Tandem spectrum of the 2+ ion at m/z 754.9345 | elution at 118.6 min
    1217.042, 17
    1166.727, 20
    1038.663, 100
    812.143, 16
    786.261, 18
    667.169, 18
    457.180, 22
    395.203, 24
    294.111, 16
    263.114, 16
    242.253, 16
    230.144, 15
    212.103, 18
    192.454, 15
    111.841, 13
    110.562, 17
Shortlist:
- GPGMGAPLVTVALVAR - 60%
Precursor neutral mass: 1507.854 Da
Peak identities:
- 212.10: b3
- 1038.66: y10
- 1166.73: y12

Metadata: Sample organism: Sparus aurata. Conditions of this sample: material: liver; trial: overcrowding; time: 54 days. Digestion of the proteins employed trypsin. The instrument was Q Exactive.